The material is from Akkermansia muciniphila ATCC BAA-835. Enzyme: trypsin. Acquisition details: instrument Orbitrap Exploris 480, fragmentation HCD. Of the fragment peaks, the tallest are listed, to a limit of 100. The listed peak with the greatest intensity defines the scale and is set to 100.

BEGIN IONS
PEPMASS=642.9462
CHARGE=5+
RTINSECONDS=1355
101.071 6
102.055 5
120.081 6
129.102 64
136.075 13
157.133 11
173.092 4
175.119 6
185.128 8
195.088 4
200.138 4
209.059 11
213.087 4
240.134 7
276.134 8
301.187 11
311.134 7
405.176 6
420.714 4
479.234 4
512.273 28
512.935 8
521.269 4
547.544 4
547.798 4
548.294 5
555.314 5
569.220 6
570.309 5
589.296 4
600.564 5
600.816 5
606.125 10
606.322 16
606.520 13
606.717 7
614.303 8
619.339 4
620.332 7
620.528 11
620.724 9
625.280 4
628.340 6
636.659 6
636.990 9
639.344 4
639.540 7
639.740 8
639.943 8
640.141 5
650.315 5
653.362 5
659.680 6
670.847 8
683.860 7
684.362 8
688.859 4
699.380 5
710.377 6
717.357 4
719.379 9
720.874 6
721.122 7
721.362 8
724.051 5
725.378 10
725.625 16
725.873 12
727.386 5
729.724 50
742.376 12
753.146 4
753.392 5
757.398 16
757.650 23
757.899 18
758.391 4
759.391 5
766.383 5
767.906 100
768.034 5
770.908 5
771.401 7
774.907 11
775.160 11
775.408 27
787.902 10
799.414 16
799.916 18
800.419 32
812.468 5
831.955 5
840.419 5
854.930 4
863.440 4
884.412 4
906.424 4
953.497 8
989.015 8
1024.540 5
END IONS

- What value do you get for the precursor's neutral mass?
  By the relation M = (m/z − 1.00728) × 5, M is 3209.695 Da.

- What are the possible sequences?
  LAKEQNKPDPLANEKPAEEKLLMRYER [confident, 99%]

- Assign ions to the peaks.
  101.07 [Q immonium], 102.06 [E immonium], 136.08 [Y immonium], 157.13 [a2], 175.12 [y1], 185.13 [b2], 512.27 [y12^3+], 606.13 [y25^5+], 606.32 [y25^5+ iso1], 606.52 [y25^5+ iso2], 606.72 [y25^5+ iso3], 619.34 [y9^2+], 620.33 [y26^5+], 620.53 [y26^5+ iso1], 620.72 [y26^5+ iso2], 639.34 [parent-H2O^5+], 639.54 [parent-NH3^5+], 639.74 [parent-NH3^5+ iso1], 639.94 [parent-NH3^5+ iso2], 640.14 [parent-NH3^5+ iso3], 653.36 [b12^2+], 659.68 [y16^3+], 683.86 [y10^2+], 684.36 [b6], 710.38 [b13^2+], 719.38 [y11^2+], 729.72 [y18^3+], 759.39 [y12-NH3^2+], 767.91 [y12^2+], 774.91 [b14^2+], 800.42 [y20^3+], 812.47 [b7], 831.96 [y13^2+], 953.50 [y15^2+], 989.02 [y16^2+], 1024.54 [b9]
Another precursor seems to contribute: FQELAQTTGTSC/2 at m/z 643.29, with 209.06 [y2], 276.13 [b2], 405.18 [b3], 569.22 [y6], 589.30 [b5], 717.36 [b6]